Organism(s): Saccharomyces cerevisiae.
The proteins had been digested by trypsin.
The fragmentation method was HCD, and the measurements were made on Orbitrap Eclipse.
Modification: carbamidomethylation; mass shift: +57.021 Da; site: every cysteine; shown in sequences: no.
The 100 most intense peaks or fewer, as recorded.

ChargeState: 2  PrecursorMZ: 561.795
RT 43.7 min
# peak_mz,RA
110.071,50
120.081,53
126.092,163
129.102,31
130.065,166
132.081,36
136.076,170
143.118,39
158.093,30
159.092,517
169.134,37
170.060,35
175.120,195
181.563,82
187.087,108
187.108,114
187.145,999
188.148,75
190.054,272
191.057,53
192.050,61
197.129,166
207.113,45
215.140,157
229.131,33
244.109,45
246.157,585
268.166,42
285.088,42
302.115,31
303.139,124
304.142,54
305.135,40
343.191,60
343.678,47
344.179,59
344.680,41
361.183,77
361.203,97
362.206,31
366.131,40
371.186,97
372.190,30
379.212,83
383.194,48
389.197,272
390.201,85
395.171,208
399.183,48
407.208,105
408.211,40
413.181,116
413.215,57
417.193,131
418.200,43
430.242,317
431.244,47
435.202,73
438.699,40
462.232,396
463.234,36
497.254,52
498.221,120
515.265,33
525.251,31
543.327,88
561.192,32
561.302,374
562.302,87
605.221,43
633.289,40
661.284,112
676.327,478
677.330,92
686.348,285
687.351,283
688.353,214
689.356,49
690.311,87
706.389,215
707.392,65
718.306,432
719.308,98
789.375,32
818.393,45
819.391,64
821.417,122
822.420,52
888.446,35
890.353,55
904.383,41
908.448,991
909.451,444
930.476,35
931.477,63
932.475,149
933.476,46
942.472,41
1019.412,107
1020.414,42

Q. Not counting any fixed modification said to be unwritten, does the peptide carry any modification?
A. Nope.

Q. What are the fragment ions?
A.
175.120 → y1
246.157 → y2
430.242 → y4
543.327 → y5
706.389 → y6
821.417 → y7
908.448 → y8
215.140 → b2
158.093 → y1-NH3
229.131 → y2-NH3
413.215 → y4-NH3
197.129 → b2-H2O
187.145 → a2
366.131 → internal-SDY
136.076 → imm(Y)
188.148 → a2 isotope
431.244 → y4 isotope
707.392 → y6 isotope
822.420 → y7 isotope
909.451 → y8 isotope

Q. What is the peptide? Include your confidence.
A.
  TISDYIPSAR (confidence 99%)

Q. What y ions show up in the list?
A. y1, y2, y4, y5, y6, y7 and y8.

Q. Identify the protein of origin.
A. Serine/threonine-protein kinase KIN2 (KIN2, P13186), residues 704 to 713.

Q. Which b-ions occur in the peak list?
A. b2.

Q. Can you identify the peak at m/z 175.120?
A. At m/z 175.120: y1, corresponding to the last residue (R), charge 1+.